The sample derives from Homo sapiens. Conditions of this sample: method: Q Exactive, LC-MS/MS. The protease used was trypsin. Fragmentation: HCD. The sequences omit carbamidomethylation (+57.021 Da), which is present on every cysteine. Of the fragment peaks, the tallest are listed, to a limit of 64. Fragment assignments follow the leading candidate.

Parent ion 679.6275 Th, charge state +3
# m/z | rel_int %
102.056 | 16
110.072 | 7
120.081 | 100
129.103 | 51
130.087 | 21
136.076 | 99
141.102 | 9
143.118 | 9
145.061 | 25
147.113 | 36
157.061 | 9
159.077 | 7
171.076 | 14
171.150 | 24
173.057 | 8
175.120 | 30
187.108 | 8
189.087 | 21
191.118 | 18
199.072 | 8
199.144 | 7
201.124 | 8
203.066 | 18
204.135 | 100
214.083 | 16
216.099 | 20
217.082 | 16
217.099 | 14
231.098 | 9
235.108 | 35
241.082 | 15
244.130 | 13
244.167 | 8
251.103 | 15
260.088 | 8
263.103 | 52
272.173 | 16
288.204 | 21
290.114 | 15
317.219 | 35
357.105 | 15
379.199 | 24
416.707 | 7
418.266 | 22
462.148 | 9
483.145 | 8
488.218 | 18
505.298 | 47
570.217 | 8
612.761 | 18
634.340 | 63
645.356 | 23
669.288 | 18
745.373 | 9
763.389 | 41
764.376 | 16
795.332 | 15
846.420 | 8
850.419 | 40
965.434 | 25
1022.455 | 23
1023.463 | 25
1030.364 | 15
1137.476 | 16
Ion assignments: [(102.056, "Imm-E"), (120.081, "Imm-F"), (129.103, "y_1-18"), (130.087, "y_1-17"), (136.076, "Imm-Y"), (145.061, "int(SG)"), (147.113, "y_1"), (171.076, "int(ST-18)"), (173.057, "int(DG)"), (187.108, "y_2-17"), (189.087, "int(ST)"), (199.072, "int(SE-18)"), (201.124, "y_4-17(2+)"), (203.066, "int(SD)"), (204.135, "y_2"), (217.082, "int(SE)"), (235.108, "a_2"), (244.130, "int(SGV)"), (251.103, "int(YS)"), (260.088, "int(SDG)"), (263.103, "b_2"), (317.219, "y_3"), (416.707, "y_8-18(2+)"), (418.266, "y_4"), (505.298, "y_5"), (570.217, "b_5"), (612.761, "y_12(2+)"), (634.340, "y_6"), (669.288, "b_6"), (745.373, "y_7-18"), (763.389, "y_7"), (795.332, "b_8-18"), (850.419, "y_8"), (965.434, "y_9"), (1022.455, "y_10"), (1023.463, "y_10 13C"), (1137.476, "y_11")]
Shortlist:
* FDYSGVGSSDGN(+0.98)SEESTLGK	very strong
Molecular formula: C84H125N21O38 | Mass error: +5.5 ppm | Share of listed intensity explained: 74% | Cleavages seen: 15 of 19 | Species: Homo sapiens | Neutral mass: 2035.861 Da